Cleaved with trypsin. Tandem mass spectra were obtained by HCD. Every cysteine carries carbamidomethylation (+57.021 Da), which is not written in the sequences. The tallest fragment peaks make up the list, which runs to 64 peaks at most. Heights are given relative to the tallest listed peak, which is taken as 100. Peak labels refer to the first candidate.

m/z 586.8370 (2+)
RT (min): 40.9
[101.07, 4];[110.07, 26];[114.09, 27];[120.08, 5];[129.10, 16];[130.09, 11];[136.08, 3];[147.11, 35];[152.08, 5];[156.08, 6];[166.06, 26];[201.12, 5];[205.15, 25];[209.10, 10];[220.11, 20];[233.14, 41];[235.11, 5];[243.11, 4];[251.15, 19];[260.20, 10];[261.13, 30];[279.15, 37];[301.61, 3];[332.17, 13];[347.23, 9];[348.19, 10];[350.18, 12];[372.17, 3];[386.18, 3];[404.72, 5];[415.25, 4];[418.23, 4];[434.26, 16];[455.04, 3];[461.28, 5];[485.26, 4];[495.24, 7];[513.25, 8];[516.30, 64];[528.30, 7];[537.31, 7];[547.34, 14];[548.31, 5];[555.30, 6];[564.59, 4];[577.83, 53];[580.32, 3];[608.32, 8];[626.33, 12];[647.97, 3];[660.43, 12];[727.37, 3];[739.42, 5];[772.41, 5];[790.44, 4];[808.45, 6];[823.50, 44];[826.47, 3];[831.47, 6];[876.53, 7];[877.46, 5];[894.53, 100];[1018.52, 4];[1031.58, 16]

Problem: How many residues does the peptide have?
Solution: 10 residues long.

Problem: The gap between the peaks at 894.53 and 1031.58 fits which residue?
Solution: Peak-to-peak difference 137.05; matches histidine (H), residue mass 137.06.

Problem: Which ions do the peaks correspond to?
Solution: 147.11 (y1), 260.20 (y2), 347.23 (y3), 434.26 (y4), 547.34 (y5), 660.43 (y6), 823.50 (y7), 894.53 (y8), 1031.58 (y9), 516.30 (y9++), 279.15 (b2), 350.18 (b3), 513.25 (b4), 626.33 (b5), 739.42 (b6), 129.10 (y1-H2O), 130.09 (y1-NH3), 876.53 (y8-H2O), 261.13 (b2-H2O), 332.17 (b3-H2O), 495.24 (b4-H2O), 608.32 (b5-H2O), 808.45 (b7-H2O), 404.72 (b7-H2O++), 114.09 (a1), 251.15 (a2), 485.26 (a4), 577.83 (precursor-H2O++), 201.12 (int. IS), 209.10 (int. HA), 235.11 (int. AY), 348.19 (int. AYI), 372.17 (int. HAY), 461.28 (int. AYII), 110.07 (immonium H), 136.08 (immonium Y)

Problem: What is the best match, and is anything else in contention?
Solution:
- [Acetyl]-VHAYIISSLK, confident

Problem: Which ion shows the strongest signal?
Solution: m/z 894.53 is y8: the last 8 residues (AYIISSLK), charge 1+.